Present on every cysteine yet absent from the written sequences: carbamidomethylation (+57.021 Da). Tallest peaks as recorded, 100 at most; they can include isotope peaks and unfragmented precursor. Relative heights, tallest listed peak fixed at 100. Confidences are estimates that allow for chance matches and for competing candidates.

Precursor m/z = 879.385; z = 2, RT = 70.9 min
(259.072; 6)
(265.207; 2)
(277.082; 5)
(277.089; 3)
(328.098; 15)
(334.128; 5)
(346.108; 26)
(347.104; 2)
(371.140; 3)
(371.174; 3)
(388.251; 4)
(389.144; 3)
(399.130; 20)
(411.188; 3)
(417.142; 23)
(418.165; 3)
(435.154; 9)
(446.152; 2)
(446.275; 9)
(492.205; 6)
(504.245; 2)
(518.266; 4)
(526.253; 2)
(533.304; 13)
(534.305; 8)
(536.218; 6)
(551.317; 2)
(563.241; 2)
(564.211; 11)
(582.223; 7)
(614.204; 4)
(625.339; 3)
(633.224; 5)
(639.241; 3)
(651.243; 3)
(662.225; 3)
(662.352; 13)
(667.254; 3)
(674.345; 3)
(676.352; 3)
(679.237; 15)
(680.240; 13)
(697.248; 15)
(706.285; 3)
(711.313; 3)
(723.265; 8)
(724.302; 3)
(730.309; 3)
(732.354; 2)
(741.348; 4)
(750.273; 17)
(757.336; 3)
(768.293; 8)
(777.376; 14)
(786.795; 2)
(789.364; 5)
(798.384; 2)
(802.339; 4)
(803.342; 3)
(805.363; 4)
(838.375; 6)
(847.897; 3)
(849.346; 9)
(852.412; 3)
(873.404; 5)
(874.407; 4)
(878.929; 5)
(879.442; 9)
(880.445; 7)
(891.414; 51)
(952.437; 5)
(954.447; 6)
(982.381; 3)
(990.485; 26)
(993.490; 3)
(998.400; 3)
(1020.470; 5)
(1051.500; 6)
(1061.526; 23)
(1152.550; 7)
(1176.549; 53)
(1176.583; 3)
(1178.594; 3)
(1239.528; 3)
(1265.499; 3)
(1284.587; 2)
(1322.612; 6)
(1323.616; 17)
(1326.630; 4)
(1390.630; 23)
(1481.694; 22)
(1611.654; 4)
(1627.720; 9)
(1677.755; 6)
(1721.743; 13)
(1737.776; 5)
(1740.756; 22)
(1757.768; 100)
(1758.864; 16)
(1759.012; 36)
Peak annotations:
446.275  y3+ +WLK
533.304  y4+ +S
662.352  y5+ +E
777.376  y6+ +D
891.414  y7+ +N
990.485  y8+ +V
1061.526  y9+ +A
1176.549  y10+ +D
1323.616  y11+ +F
1481.694  y13+ +SA
741.348  y13++
277.082  b2+ +EM(+15.99)
435.154  b4+ +SA
582.223  b5+ +F
697.248  b6+ +D
768.293  b7+ +A
1611.654  b14+
873.404  y7-H2O+
259.072  b2-H2O+
346.108  b3-H2O+
417.142  b4-H2O+
564.211  b5-H2O+
679.237  b6-H2O+
750.273  b7-H2O+
849.346  b8-H2O+
1757.768  prec+
446.152  int. NDES
534.305  y4+ isotope
680.240  b6-H2O+ isotope
874.407  y7-H2O+ isotope
Rank 1: EM(+15.99)SAFDAVNDESWLK, probability 99%
Molecular formula: C76H112N18O28S
Theoretical neutral mass: 1756.7614 Da
Share of listed intensity explained: 57%
Cleavages seen: 11 of 14
Order not shown by the fragments: E1-M2, S3-A4, W13-L14

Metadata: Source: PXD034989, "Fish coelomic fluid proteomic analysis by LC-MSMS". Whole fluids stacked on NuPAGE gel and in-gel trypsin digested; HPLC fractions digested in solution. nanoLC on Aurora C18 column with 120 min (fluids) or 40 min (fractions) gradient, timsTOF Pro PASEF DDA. The protease here was trypsin. The instrument was timsTOF Pro.